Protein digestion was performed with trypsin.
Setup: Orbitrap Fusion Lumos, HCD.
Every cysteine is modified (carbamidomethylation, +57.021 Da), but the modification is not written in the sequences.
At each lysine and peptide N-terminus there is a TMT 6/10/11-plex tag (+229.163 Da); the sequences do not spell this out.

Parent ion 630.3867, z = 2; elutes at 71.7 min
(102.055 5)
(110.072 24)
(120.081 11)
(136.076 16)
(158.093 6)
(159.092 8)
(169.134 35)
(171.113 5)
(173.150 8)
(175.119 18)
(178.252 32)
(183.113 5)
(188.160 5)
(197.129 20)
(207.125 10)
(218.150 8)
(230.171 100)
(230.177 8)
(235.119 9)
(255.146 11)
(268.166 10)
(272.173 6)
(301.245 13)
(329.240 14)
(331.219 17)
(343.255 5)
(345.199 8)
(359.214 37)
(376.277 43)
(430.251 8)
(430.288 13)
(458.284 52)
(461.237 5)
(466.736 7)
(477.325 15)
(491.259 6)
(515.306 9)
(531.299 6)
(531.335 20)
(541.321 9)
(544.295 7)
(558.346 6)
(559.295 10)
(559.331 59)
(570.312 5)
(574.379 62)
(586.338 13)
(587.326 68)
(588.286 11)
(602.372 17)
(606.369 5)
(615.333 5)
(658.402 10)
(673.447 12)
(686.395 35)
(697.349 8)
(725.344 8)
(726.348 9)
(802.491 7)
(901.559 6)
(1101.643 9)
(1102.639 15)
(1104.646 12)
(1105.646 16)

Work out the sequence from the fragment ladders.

Precursor at m/z 630.3867 and 2+, hence neutral mass 1258.759 Da.

y-ion series, C-terminus onward, starting at 19.018 (water plus a proton):
y1 376.277: +357.259 = K(+229.16)
y2 477.325: +101.048 = T
y3 574.379: +97.054 = P
y4 673.447: +99.068 = V
y5 802.491: +129.044 = E
y6 901.559: +99.068 = V
The last y ion falls 358.21 short of MH+, which corresponds to E with the terminal +229.16

The b-ion series, read from the N-terminus, with a start of 1.007 (one proton):
b1 359.214: +358.207 = E with the terminal +229.16
b2 458.284: +99.070 = V
b3 587.326: +129.042 = E
b4 686.395: +99.069 = V
The last b ion falls 555.36 short of MH+ minus water, which corresponds to an unresolved gap

The sequence assigned to this spectrum is EVEVPTK, and its computed mass is 1258.754 Da.

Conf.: 99%
Labelled peaks: 230.171: tag ion, 587.326: b3, 574.379: y3, 559.331: a3, 458.284: b2, 376.277: y1, 359.214: b1, 686.395: b4, 169.134: int(VP-28), 197.129: int(VP), 331.219: a1, 477.325: y2, 430.288: a2, 673.447: y4, 658.402: a4, 802.491: y5, 901.559: y6, 102.055: imm(E)